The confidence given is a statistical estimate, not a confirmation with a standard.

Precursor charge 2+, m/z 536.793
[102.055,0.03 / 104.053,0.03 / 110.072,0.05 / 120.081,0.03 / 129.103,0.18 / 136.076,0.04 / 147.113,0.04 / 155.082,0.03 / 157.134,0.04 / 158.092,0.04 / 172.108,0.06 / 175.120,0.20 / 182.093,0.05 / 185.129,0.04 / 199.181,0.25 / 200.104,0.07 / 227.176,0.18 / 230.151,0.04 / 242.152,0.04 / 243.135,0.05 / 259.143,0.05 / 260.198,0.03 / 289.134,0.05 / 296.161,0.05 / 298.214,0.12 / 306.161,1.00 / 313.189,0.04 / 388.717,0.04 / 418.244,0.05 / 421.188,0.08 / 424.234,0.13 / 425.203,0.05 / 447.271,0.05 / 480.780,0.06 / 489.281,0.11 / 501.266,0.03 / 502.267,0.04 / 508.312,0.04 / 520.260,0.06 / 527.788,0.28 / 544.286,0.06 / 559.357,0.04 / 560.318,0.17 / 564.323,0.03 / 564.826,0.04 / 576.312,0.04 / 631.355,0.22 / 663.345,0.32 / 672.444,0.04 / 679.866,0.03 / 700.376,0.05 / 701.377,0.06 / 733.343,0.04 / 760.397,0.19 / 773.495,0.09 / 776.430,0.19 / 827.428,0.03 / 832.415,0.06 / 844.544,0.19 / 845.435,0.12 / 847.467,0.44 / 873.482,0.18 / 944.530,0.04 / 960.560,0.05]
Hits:
- QALEAAATAAR (prob. 99%)
Modifications: none
Elemental formula: C44H77N15O16
Theoretical neutral mass: 1071.5673 Da
Intensity explained: 28%
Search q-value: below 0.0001
Protein's organism: Nitratidesulfovibrio vulgaris
Order not shown by the fragments: Q1-A2, T8-A9
Annotated peaks: 527.788: precursor-H2O^2; 631.355: y7; 175.120: y1; 760.397: y8; 873.482: y9; 560.318: y6; 489.281: y5; 200.104: b2; 172.108: a2; 418.244: y4; 296.161: b3-NH3; 425.203: b4-NH3; 182.093: b2-H2O; 313.189: b3; 158.092: y1-NH3; 102.055: Imm-E; 827.428: b9
Further peaks fit a co-eluting peptide: LLAISESGKR (2+), giving 227.176: b2; 298.214: b3; 447.271: y4; 576.312: y5; 663.345: y6; 776.430: y7; 847.467: y8

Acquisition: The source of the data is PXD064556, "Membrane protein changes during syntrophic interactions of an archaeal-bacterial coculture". Organisms in this study: Nitratidesulfovibrio vulgaris str. Hildenborough and Methanococcus maripaludis S2. Conditions of this sample: material: whole cells; medium: CCMA medium, anaerobic, 37 °C; time: stationary phase. Digestion: trypsin. Instrument: Orbitrap Exploris 480 (fragmentation by HCD).